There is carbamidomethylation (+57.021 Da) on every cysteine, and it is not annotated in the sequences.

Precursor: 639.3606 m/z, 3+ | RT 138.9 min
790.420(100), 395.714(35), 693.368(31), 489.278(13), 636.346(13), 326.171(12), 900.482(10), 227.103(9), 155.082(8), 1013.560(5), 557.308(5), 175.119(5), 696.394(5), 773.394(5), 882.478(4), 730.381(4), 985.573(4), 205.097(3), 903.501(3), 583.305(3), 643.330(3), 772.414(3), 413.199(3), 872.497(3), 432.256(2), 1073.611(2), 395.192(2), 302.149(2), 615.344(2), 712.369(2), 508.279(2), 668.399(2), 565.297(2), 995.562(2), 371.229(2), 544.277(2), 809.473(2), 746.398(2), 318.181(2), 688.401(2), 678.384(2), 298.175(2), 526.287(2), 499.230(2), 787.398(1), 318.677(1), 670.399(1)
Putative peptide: FGLPEVSLGLIPGFGGTVR
Confidence: 99%
Modified residues: none; Elemental formula: C90H142N22O24; Calculated mass: 1915.0567 Da; Precursor error: +1.7 ppm; Backbone bonds with an ion: 13 of 18; Precursor neutral mass: 1915.060 Da; Order not fixed by the main ion series: F1-G2, P4-E5, V6-S7, G16-V18
Peak identities:
175.12 y1
432.26 y4
489.28 y5
636.35 y6
318.68 y6^2
693.37 y7
790.42 y8
395.71 y8^2
903.50 y9
1073.61 y11
205.10 b2
318.18 b3
544.28 b5
730.38 b7
900.48 b9
1013.56 b10
772.41 y8-H2O
773.39 y8-NH3
678.38 y14-NH3^2
712.37 b7-H2O
882.48 b9-H2O
995.56 b10-H2O
985.57 a10
155.08 internal PG
227.10 internal PE
302.15 internal PGF
326.17 internal PEV
371.23 internal SLGL
526.29 internal PEVSL
583.31 internal PEVSLG

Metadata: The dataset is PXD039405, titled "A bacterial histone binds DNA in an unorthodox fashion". Recorded for this sample: organism: Bdellovibrio bacteriovorus; material: cells; extract: whole cell extract; method: Q Exactive, HCD, 120 min gradient. Digested with trypsin. Spectra were acquired by HCD fragmentation.